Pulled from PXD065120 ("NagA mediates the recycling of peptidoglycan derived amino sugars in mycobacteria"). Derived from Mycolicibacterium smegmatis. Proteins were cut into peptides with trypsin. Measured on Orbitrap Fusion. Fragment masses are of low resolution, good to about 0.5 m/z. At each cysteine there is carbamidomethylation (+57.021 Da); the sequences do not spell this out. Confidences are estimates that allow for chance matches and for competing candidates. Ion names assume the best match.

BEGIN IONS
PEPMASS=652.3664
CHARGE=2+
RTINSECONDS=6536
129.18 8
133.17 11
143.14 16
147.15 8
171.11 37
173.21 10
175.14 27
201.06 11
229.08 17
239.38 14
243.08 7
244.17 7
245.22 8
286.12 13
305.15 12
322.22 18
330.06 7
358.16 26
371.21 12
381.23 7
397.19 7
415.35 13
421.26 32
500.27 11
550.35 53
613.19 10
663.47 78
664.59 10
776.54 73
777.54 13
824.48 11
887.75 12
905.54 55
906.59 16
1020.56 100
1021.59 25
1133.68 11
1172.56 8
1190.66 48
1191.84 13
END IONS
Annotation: 175.14 (y1 +R), 322.22 (y2 +F), 421.26 (y3 +V), 550.35 (y4 +E), 663.47 (y5 +L), 776.54 (y6 +L), 905.54 (y7 +E), 1020.56 (y8 +D), 1133.68 (y9 +L), 1190.66 (y10 +G), 171.11 (b2 +LG), 305.15 (y2-NH3), 1172.56 (y10-H2O), 381.23 (b4-H2O), 143.14 (a2), 371.21 (a4), 500.27 (a5), 664.59 (y5+i), 777.54 (y6+i), 906.59 (y7+i), 1021.59 (y8+i), 1191.84 (y10+i)
Candidate: LGLDELLEVFR, 99%
Chemical formula: C60H98N14O18
Precursor error: -0.1 ppm
Matched intensity: 77%
Bond coverage: 10 of 10
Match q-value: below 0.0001
Protein's organism: Mycolicibacterium smegmatis
Measured neutral mass: 1302.718 Da